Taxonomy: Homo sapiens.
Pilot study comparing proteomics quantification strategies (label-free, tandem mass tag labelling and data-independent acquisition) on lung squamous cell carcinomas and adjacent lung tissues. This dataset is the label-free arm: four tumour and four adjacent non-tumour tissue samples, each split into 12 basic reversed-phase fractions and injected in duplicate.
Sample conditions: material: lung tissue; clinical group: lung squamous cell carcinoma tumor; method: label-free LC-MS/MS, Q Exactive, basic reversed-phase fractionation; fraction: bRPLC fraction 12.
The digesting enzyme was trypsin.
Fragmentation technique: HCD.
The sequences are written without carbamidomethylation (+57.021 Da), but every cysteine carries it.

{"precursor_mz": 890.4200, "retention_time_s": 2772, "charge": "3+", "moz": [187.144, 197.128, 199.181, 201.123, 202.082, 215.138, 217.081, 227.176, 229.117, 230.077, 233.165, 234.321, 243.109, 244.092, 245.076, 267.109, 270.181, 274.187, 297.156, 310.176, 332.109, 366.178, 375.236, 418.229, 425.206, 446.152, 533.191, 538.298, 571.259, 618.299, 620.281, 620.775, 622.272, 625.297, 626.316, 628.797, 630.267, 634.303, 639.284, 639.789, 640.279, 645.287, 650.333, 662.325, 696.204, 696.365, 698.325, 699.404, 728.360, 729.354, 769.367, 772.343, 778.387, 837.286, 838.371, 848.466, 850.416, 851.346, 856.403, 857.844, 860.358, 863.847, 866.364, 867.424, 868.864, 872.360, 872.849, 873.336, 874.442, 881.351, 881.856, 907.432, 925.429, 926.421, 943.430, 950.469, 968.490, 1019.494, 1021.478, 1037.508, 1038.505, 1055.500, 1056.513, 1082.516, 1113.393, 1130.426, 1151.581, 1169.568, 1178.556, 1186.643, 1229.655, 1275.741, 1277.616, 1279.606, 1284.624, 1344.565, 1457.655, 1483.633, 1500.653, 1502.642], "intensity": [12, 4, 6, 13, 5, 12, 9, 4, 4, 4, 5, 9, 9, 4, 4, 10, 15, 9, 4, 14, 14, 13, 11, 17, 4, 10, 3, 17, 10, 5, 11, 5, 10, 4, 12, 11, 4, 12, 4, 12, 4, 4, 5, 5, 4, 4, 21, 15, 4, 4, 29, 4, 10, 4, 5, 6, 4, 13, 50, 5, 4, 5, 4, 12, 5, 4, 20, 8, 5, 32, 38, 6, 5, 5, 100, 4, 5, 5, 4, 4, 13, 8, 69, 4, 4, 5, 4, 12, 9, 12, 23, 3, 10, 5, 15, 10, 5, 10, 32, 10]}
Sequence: [Carbamyl]-LLTSHTGNTSNSEDILSSACYTVR [99%]
Modifications: carbamylation on the N-terminus
Explained intensity: 53%
Cleavages seen: 17 of 23
Protein: Plakophilin-1 (PKP1, Q13835)
Position in protein: 643-666
Organism: Homo sapiens
Residues whose order the peaks leave open: L1-L2, T3-T6, G7-N8, V23-R24
Explained peaks: 187.144 int(LT-CO); 197.128 int(LT-H2O); 199.181 int(IL-CO); 201.123 int(LS); 202.082 int(SN); 215.138 int(LT); 217.081 int(SE); 227.176 int(IL); 229.117 int(DI); 245.076 int(ED); 270.181 b2; 274.187 y2; 332.109 int(SED); 375.236 y3; 446.152 int(NSED); 538.298 y4; 620.281 b12-NH3^2+; 628.797 b12^2+; 634.303 y11-NH3^2+; 696.365 b6; 698.325 y5; 769.367 y6; 856.403 y7; 867.424 b8; 907.432 b17^2+; 925.429 y8-H2O; 943.430 y8; 950.469 b9-H2O; 968.490 b9; 1037.508 b10-H2O; 1055.500 b10; 1056.513 y9; 1151.581 y10-H2O; 1169.568 b11; 1284.624 y11; 1483.633 b14-NH3; 1500.653 b14